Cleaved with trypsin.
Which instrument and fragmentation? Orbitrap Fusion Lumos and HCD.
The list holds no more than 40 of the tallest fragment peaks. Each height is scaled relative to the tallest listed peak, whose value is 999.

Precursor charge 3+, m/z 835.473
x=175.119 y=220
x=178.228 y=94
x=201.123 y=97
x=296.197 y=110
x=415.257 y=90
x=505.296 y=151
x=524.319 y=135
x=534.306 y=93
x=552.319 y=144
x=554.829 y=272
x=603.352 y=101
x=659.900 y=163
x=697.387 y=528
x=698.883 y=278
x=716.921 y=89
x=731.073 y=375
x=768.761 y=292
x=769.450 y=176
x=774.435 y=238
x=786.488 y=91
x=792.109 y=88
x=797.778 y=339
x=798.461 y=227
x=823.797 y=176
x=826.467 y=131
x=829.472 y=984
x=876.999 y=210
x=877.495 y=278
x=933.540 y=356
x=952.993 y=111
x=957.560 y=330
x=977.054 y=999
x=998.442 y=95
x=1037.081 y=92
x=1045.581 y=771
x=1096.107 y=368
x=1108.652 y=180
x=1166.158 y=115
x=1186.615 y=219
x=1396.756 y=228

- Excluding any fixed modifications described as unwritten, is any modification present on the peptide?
  No, none to report.

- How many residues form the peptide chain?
  Length: 23 residues.

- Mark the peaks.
  y1: 175.119
y7: 786.488
y9: 957.560
y11: 1186.615
y13: 1396.756
y13(2+): 698.883
y15(2+): 826.467
y16(2+): 876.999
y17(2+): 933.540
y18(2+): 977.054
y19(2+): 1045.581
y20(2+): 1096.107
y20(3+): 731.073
y22(3+): 797.778
b2: 201.123
b4: 415.257
b5: 552.319
b9(2+): 505.296
b10: 1108.652
b10(2+): 554.829
b11(2+): 603.352
b12(2+): 659.900
b13(2+): 716.921
b14(2+): 774.435
b18(2+): 952.993
y19-17(2+): 1037.081
b3-18: 296.197
b5-18: 534.306
a5: 524.319
precursor-18(3+): 829.472
y16(2+) isotope: 877.495

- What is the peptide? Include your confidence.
  ISLTHSLTRVPINDGNGEAILKR (99%)